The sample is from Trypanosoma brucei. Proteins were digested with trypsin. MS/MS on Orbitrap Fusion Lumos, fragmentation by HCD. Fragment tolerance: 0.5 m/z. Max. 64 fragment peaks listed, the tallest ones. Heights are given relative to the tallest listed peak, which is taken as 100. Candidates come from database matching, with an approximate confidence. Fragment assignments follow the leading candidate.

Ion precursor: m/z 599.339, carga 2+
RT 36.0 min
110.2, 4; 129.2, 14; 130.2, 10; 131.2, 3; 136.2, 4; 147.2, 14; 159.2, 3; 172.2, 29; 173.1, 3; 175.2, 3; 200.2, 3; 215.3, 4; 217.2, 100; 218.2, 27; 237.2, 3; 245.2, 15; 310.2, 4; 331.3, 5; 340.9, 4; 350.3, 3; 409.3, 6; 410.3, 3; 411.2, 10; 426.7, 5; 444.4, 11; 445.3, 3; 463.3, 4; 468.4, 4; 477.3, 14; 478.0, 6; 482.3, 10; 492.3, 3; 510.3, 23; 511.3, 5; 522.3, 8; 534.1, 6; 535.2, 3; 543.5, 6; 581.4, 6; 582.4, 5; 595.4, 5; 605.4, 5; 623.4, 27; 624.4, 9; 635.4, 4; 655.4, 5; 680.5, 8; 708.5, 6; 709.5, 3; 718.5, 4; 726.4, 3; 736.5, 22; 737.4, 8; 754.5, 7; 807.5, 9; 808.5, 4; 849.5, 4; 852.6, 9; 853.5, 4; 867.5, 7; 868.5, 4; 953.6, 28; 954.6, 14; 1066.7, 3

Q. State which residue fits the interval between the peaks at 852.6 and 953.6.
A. They sit 101.0 apart, and that matches threonine (T) (residue mass 101.0).

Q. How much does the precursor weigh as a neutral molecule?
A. 1196.663 Da, calculated as (m/z − 1.00728) × 2.

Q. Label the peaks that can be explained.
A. a2 at 217.2, y9 at 953.6, y2 at 218.2, b7-H2O at 736.5, b2 at 245.2, y9++ at 477.3, y1 at 147.2, y9 M+1 at 954.6, y1-H2O at 129.2, y4 at 444.4, y8 at 852.6, b7-H2O M+1 at 737.4, y6 at 680.5, b7 at 754.5, b8 at 867.5, y5 at 543.5, b6 at 655.4, y3 at 331.3, y8 M+1 at 853.5, imm H at 110.2, b8-H2O at 849.5, y6++ at 340.9, b8 M+1 at 868.5, y4 M+1 at 445.3, y10 at 1066.7, a7 at 726.4, y2-H2O at 200.2

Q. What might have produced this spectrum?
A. MITGDHVLIAK - 99%

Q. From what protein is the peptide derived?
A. Plasma membrane ATPase (Tb10.389.1170, Q388Z2), residues 516 to 526; it is shared, with other genes numbering 1.

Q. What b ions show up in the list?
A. b2, b6, b7 and b8.